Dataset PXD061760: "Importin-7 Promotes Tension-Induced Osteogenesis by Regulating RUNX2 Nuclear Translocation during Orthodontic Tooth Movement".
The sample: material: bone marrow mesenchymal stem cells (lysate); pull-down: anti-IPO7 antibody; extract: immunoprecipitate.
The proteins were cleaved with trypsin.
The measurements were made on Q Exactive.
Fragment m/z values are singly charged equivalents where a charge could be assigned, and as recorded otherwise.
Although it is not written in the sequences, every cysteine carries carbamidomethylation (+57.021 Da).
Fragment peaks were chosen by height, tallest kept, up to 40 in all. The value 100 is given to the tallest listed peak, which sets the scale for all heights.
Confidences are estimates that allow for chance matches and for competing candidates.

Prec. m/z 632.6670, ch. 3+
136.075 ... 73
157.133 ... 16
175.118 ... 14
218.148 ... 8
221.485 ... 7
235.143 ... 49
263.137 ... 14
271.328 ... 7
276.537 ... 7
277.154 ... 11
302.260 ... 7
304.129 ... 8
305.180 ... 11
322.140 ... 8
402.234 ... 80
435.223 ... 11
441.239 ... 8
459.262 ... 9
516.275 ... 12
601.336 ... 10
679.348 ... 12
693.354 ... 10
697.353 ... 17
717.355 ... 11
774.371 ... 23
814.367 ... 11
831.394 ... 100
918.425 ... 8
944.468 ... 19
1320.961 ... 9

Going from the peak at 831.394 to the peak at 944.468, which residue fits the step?
A difference of 113.074 is observed; it matches leucine or isoleucine (L/I), residue mass 113.084.

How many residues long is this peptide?
It contains 19 residues.

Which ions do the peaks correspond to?
218.148	y2 +AK
305.180	y3 +S
402.234	y4 +P
516.275	y5 +N
717.355	y7 +NS
774.371	y8 +G
831.394	y9 +G
944.468	y10 +L
263.137	b2 +YV
697.353	b6
814.367	y9-NH3
679.348	b6-H2O
235.143	a2
277.154	internal YL
304.129	internal ASY-H2O
322.140	internal ASY
435.223	internal ASYL
136.075	imm. Y

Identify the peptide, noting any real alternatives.
YVASYLLAALGGNSNPSAK, probability 0.99

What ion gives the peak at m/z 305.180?
m/z 305.180 corresponds to y3, i.e. the last 3 residues (SAK), charge 1+.

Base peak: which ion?
The peak at m/z 831.394 belongs to y9, i.e. the last 9 residues (GGNSNPSAK), charge 1+.

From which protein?
Large ribosomal subunit protein P2 (Rplp2, P02401), residues 3 to 21 (other genes whose proteins hold it: 2).